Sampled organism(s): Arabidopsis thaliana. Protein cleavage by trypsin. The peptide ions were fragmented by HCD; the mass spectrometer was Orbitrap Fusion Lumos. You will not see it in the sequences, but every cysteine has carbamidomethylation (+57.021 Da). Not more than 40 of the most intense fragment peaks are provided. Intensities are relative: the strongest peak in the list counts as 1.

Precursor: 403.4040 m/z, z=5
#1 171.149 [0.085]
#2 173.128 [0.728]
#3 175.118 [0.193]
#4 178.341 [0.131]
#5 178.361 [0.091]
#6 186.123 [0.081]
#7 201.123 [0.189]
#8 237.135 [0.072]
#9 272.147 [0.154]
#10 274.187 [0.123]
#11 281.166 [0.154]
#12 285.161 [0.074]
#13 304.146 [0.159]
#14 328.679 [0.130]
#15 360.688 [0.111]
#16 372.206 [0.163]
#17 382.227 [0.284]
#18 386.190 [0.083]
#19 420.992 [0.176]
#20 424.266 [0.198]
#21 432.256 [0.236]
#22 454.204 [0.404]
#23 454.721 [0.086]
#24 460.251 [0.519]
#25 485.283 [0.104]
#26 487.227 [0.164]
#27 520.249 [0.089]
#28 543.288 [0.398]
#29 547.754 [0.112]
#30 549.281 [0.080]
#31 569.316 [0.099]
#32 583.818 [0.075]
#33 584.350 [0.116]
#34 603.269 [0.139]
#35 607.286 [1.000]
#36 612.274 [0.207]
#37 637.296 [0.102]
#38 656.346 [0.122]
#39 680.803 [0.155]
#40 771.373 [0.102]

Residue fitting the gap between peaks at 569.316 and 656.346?
Gap of 87.030 observed, consistent with residue mass 87.032 for serine (S).

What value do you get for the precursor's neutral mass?
With 1.00728 as the proton mass, (m/z − 1.00728) × 5 = 2011.984 Da.

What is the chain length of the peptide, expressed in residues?
Residue count: 18.

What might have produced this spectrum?
* IQNVVVHEGEHDSHGSIR 0.99

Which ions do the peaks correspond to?
175.118 -> y1, 285.161 -> y5++, 328.679 -> y6++, 386.190 -> y7++, 432.256 -> y4, 454.204 -> y12+++, 454.721 -> y8++, 460.251 -> b8++, 487.227 -> y13+++, 520.249 -> y14+++, 547.754 -> y10++, 569.316 -> y5, 603.269 -> y11-H2O++, 612.274 -> y11++, 656.346 -> y6, 680.803 -> y12++, 771.373 -> y7